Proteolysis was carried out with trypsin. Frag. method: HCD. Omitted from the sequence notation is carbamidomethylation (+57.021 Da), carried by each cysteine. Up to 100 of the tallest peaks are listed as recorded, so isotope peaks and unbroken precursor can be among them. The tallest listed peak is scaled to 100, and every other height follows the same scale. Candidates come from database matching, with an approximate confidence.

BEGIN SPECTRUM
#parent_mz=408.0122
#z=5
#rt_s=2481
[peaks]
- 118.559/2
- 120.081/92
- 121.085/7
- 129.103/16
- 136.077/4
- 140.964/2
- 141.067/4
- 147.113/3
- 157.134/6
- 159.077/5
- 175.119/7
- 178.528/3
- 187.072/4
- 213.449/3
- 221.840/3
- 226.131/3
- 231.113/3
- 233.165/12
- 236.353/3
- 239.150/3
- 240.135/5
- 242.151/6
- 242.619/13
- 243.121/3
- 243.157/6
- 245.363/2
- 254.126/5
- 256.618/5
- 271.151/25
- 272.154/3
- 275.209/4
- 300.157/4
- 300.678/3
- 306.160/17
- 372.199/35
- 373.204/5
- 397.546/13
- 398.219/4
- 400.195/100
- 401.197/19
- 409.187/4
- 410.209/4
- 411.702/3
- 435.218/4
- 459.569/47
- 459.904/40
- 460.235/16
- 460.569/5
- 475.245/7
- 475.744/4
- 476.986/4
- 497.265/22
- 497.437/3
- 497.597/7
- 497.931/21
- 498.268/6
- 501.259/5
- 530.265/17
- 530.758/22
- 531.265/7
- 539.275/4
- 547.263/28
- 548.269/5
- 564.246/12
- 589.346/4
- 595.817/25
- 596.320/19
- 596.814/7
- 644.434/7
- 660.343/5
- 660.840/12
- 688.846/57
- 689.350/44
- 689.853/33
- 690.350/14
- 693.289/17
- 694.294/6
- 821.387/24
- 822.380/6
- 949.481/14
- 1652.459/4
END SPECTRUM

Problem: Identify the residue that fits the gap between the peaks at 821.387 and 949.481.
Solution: Gap 128.094: lysine (K), residue mass 128.095.

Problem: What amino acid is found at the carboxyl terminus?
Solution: That is arginine (R).

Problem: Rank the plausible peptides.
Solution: RNEFLGELQKKEEEMR (very high, 99%)

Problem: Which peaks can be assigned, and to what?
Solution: 120.081 is imm F, 121.085 is imm F isotope, 136.077 is b2++, 159.077 is internal GE-CO, 175.119 is y1, 187.072 is internal GE, 242.151 is internal LQ, 243.157 is a2, 254.126 is b2-NH3, 271.151 is b2, 272.154 is b2 isotope, 300.157 is internal LGE, 306.160 is y2, 372.199 is a3, 373.204 is a3 isotope, 397.546 is y9+++, 400.195 is b3, 401.197 is b3 isotope, 459.569 is y11+++, 459.904 is y11+++ isotope, 460.235 is y11+++ 2nd isotope, 460.569 is y11+++ 3rd isotope, 475.245 is y7++, 475.744 is y7++ isotope, 497.265 is y12+++, 497.597 is y12+++ isotope, 530.265 is y8-H2O++, 530.758 is y8-NH3++, 539.275 is y8++, 547.263 is b4, 548.269 is b4 isotope, 564.246 is y4, 595.817 is y9++, 596.320 is y9++ isotope, 660.343 is b5, 688.846 is y11++, 689.350 is y11++ isotope, 689.853 is y11++ 2nd isotope, 690.350 is y11++ 3rd isotope, 693.289 is y5, 694.294 is y5 isotope, 821.387 is y6, 949.481 is y7

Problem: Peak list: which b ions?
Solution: b2, b3, b4 and b5.

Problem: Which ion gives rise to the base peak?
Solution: The annotation at m/z 400.195 is b3, which stands for the first 3 residues (RNE), charge 1+.

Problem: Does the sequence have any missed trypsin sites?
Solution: Missed after R1, K10 and K11; count 3.

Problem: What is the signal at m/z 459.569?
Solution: That peak, m/z 459.569, is y11+++: the last 11 residues (GELQKKEEEMR), charge 3+.